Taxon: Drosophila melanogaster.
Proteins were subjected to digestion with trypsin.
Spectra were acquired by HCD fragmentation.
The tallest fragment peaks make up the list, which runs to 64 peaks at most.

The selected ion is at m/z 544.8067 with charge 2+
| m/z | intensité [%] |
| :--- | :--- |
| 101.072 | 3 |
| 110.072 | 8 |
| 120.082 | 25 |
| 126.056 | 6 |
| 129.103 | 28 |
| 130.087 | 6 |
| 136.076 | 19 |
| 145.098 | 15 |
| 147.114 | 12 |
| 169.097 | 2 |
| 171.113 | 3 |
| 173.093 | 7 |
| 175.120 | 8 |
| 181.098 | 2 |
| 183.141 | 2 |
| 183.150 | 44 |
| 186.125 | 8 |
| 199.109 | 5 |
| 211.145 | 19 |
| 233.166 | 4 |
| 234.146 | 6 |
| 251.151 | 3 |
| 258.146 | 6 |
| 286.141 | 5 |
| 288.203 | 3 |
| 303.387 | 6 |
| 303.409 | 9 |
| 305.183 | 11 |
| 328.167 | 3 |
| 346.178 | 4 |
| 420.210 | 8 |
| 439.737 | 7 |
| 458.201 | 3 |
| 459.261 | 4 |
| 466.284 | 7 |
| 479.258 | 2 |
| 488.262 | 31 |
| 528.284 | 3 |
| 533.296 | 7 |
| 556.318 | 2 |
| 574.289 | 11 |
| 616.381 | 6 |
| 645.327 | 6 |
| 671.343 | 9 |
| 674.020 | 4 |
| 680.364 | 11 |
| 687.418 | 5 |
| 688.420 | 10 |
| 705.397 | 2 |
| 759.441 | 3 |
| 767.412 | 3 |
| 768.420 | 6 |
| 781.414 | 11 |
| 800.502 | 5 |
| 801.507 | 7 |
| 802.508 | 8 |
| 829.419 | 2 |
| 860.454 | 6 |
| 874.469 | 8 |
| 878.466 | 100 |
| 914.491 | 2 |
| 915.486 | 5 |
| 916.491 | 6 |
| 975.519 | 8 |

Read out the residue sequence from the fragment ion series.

The 2+ precursor at m/z 544.8067 corresponds to a neutral mass of 1087.599 Da.

Start at 19.018 (water plus a proton) and follow the y series from the C-terminus:
y1 147.114: +128.096 = K
y2 234.146: +87.032 = S
y3 305.183: +71.037 = A
y4 420.210: +115.027 = D
y5 533.296: +113.086 = L/I
y6 680.364: +147.068 = F
y7 781.414: +101.050 = T
y8 878.466: +97.052 = P
y9 975.519: +97.053 = P
Step from the last y ion to MH+: 113.09 = L/I

b series (read from the N-terminus; start 1.007, a proton):
b2 211.145: +210.138 = tentatively L/I + P, order unknown
b? 556.318: +345.173 = a gap that this step does not resolve

So the match is LPPTFLDASK, and its mass works out to 1087.591 Da. The steps do not tell L from I, so the letters chosen there are not shown by the ladders.

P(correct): 99%
Interpreted peaks:
120.082 imm F
129.103 y1-18
130.087 y1-17
147.114 y1
171.113 int. PT-28
181.098 int. PT-18
183.150 a2
199.109 int. PT
211.145 b2
234.146 y2
258.146 y5-18^2+
305.183 y3
328.167 int. PTF-18
346.178 int. PTF
420.210 y4
439.737 y8^2+
459.261 int. PTFL
479.258 y9-18^2+
488.262 y9^2+
533.296 y5
556.318 b5
574.289 int. PTFLD
645.327 int. PTFLDA
671.343 int. PPTFLD
680.364 y6
781.414 y7
860.454 y8-18
878.466 y8
975.519 y9
Probable second peptide in the scan: DGILAALKER, 2+, precursor 543.32. Ions: y1 175.120, b3 286.141, y5 616.381, y6 687.418, y7 800.502